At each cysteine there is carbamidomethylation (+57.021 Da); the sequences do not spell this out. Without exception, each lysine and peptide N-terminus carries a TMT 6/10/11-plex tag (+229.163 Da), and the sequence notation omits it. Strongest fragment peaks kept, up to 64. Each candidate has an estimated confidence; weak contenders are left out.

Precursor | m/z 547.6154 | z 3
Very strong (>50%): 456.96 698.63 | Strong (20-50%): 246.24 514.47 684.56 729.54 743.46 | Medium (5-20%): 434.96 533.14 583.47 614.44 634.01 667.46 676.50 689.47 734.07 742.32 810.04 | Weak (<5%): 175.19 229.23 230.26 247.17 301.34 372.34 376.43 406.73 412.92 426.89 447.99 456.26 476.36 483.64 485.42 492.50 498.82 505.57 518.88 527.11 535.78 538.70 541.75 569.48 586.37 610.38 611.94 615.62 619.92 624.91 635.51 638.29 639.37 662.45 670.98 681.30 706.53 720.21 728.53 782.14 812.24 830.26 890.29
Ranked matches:
- AALEDTLAETEAR plus a sodium ion in place of a proton (+21.982 Da), site not determined (prob. 90%)
Protein match: Keratin, type I cytoskeletal 19 (KRT19, P08727); Protein's organism: Homo sapiens; Observed mass: 1639.824 Da
Assigned peaks:
175.19,y1
229.23,y2-NH3
246.24,y2
372.34,b2
476.36,y4
485.42,b3
514.47,y9++
518.88,b8++
583.47,b9++
614.44,b4
615.62,b4 isotope
624.91,b10-H2O++
634.01,b10++
670.98,y12++
676.50,y6
689.47,b11-H2O++
698.63,b11++
734.07,b12++

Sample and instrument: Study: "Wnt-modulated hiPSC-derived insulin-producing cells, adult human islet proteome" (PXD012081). The analysed material came from Homo sapiens. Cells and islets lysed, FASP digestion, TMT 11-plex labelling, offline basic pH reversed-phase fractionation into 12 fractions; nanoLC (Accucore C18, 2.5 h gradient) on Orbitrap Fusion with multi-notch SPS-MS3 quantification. Conditions of this sample: run type: fraction series; material: hiPSC-derived pancreatic endocrine cells and adult pancreatic islets (mixed in TMT pool); extract: basic pH reversed-phase peptide fraction. Proteins were cut into peptides with trypsin. Note that the data were acquired on Orbitrap Fusion with CID fragmentation. Fragment masses are of low resolution, good to about 0.5 m/z.